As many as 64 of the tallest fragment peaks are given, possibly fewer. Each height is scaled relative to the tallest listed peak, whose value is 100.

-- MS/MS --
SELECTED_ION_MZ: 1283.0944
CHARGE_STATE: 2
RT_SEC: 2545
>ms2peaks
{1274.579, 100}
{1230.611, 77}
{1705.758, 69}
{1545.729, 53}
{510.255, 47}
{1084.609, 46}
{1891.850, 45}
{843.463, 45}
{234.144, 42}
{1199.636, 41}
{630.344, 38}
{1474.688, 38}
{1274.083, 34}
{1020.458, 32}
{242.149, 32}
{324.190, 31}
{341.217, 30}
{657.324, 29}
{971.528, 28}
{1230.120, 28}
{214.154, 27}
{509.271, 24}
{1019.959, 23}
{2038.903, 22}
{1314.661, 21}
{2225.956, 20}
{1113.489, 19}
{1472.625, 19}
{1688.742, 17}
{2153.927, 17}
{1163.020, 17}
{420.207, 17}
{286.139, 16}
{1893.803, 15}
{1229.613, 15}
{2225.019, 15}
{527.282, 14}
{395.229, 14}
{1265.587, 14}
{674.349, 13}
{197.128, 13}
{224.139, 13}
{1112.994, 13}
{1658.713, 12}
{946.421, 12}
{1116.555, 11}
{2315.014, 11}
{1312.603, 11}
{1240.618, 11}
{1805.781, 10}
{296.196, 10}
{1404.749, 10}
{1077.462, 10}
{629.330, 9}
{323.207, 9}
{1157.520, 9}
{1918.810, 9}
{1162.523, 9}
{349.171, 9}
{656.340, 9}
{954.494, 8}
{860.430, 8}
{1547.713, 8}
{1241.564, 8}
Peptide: QLVADFWC(cam)AC(cam)DDIQGRPIADSK
Assignment confidence: 99%
Modifications: carbamidomethylation on C8 and carbamidomethylation on C10 | Chemical formula: C110H169N31O36S2 | Monoisotopic mass: 2564.1788 Da | Mass error: -1.8 ppm | Matched intensity: 79% | Taxon: Toxoplasma gondii | Measured neutral mass: 2564.174 Da | Stretches of unproven order: Q1-L2, G15-R16, P17-I18, S21-K22
Peak labels: 214.154 a2; 224.139 b2-H2O; 234.144 y2; 242.149 b2; 286.139 internal-VAD; 323.207 b3-H2O; 324.190 b3-NH3; 341.217 b3; 349.171 y3; 395.229 b4-NH3; 420.207 y4; 509.271 b5-H2O; 510.255 b5-NH3; 527.282 b5; 630.344 y6; 656.340 b6-H2O; 657.324 b6-NH3; 674.349 b6; 843.463 y8; 860.430 b7; 946.421 y16++; 954.494 y9-NH3; 971.528 y9; 1019.959 y17++; 1020.458 b8; 1077.462 y18++; 1084.609 y10; 1112.994 y19++; 1113.489 y19++ 13C; 1157.520 b20-H2O++; 1162.523 y20++; 1163.020 y20++ 13C; 1199.636 y11; 1274.083 precursor-H2O++; 1274.579 precursor-NH3++; 1314.661 y12; 1474.688 y13; 1545.729 y14; 1688.742 y15-NH3; 1705.758 y15; 1891.850 y16; 1918.810 b16-NH3; 2038.903 y17; 2153.927 y18; 2315.014 b20-NH3

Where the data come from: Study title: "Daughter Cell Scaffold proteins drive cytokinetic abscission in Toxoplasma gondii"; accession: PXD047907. Sample species: Toxoplasma gondii GT1. Sample conditions: material: tachyzoites. Digest: trypsin. The spectra were recorded on Q Exactive.